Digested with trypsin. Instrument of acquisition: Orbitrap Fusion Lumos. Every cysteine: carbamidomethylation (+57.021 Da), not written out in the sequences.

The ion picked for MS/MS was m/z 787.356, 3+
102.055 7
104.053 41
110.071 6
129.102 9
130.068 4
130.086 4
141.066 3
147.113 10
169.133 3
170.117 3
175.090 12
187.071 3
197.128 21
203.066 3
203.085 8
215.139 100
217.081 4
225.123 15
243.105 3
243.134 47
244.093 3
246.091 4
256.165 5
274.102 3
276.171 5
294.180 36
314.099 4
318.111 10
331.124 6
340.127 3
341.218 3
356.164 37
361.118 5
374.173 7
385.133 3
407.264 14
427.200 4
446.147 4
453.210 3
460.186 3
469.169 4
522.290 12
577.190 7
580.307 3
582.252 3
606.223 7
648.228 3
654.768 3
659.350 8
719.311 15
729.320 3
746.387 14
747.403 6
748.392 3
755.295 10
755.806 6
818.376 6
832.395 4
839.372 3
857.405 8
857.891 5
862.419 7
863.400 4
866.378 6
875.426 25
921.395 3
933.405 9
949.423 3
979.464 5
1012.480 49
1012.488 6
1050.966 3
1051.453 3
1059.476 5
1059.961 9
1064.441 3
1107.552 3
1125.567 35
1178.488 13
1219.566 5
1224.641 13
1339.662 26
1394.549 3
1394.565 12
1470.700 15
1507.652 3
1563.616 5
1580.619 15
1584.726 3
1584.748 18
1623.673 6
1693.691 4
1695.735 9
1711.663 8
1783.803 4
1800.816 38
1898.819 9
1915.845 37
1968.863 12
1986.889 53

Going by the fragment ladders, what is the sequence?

Precursor neutral mass is 2359.046 Da (m/z 787.356, charge state 3+).

The y series is read from the C-terminus and starts from water plus a proton (19.018):
y1 147.113: +128.095 = K
y2 294.180: +147.067 = F
y3 407.264: +113.084 = L/I
y4 522.290: +115.026 = D
y5 659.350: +137.060 = H
y6 746.387: +87.037 = S
y7 875.426: +129.039 = E
y8 1012.488: +137.062 = H
y9 1125.567: +113.079 = L/I
y10 1224.641: +99.074 = V
y11 1339.662: +115.021 = D
y12 1470.700: +131.038 = M
y13 1584.748: +114.048 = N
y15 1800.816: +216.068 = a gap that fits D + T, or E + S (order open)
y16 1915.845: +115.029 = D
y17 1986.889: +71.044 = A
Delta mass, final y ion to intact peptide (MH+): 373.16 = an open gap

Reading the b ions from the N-terminus, with a proton (1.007) as the start:
b2 243.134: +242.127 = a gap that fits E + L/I, or K + N (order open)
b3 374.173: +131.039 = M

From these steps alone: {242.127}MAD{216.068}NMDVLHESHDLFK. Leu and Ile weigh the same, so both are written L.

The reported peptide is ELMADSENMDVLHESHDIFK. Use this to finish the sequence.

242.127: EL, 242.127 by calculation
216.068: SE, 216.075 by calculation
Calculated mass 2359.046 Da; observed 2359.046 Da.

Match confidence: 0.99
Ion assignments:
mz,ion
102.055,a1+
104.053,M immonium
110.071,H immonium
129.102,y1-H2O+
130.086,y1-NH3+
147.113,y1+
175.090,int(MA-CO)
187.071,int(AD)
203.066,int(DS)
203.085,int(MA)
215.139,a2+
217.081,int(SE)
225.123,b2-H2O+
243.134,b2+
244.093,int(EN)
246.091,int(NM)
274.102,int(ADS)
276.171,y2-H2O+
294.180,y2+
318.111,int(MAD)
331.124,int(SEN)
340.127,int(SHD)
356.164,b3-H2O+
361.118,int(NMD)
374.173,b3+
407.264,y3+
427.200,b4-H2O+
453.210,int(SHDI)
460.186,int(NMDV)
469.169,int(ESHD)
522.290,y4+
659.350,y5+
746.387,y6+
857.405,y14++
875.426,y7+
949.423,y16-H2O++
1012.488,y8+
1050.966,y18-NH3++
1059.476,y18++
1107.552,y9-H2O+
1125.567,y9+
1224.641,y10+
1339.662,y11+
1470.700,y12+
1584.748,y13+
1783.803,y15-NH3+
1800.816,y15+
1898.819,y16-NH3+
1915.845,y16+
1968.863,y17-H2O+
1986.889,y17+